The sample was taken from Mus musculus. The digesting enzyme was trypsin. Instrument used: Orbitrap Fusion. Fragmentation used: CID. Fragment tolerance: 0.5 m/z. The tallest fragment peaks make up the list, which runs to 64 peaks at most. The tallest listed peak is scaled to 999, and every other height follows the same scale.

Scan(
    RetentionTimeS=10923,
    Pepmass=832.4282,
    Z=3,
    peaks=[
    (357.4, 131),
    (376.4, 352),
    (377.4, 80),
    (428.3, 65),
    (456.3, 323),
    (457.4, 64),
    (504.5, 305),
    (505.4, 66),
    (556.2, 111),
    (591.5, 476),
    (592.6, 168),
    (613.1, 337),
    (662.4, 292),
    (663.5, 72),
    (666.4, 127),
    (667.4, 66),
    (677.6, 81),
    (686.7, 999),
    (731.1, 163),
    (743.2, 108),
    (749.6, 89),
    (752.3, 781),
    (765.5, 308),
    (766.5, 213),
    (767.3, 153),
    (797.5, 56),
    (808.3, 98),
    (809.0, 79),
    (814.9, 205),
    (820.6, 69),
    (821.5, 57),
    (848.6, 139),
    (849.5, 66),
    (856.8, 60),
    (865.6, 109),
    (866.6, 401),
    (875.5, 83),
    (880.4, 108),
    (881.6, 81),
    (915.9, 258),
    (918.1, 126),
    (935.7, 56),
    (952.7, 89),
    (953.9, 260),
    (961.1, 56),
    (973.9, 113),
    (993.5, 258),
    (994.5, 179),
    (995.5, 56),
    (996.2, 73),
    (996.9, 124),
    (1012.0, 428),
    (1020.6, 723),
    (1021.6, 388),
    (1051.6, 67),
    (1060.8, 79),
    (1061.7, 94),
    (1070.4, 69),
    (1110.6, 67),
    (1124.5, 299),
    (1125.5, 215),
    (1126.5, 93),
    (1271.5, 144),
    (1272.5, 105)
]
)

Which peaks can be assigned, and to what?
b3 at 357.4, y1 at 376.4, y1 M+1 at 377.4, a4 at 428.3, b4 at 456.3, b4 M+1 at 457.4, y2 at 504.5, y2 M+1 at 505.4, y8²⁺ at 556.2, y3 at 591.5, y3 M+1 at 592.6, y9²⁺ at 613.1, y4 at 662.4, y4 M+1 at 663.5, b6 at 666.4, b6 M+1 at 667.4, y10-H2O²⁺ at 677.6, y10²⁺ at 686.7, y11²⁺ at 752.3, b7 at 765.5, y12²⁺ at 808.3, y6 at 848.6, y6 M+1 at 849.5, b8 at 880.4, y14²⁺ at 915.9, b9 at 993.5, b9 M+1 at 994.5, b18²⁺ at 996.9, y16²⁺ at 1020.6, b19-H2O²⁺ at 1051.6, b19²⁺ at 1060.8, y17²⁺ at 1070.4, y8 at 1110.6, b10 at 1124.5, b10 M+1 at 1125.5, b11 at 1271.5, b11 M+1 at 1272.5

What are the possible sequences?
1) VEQVPIVDIMFNDFGEASQK(+229.16) (99%)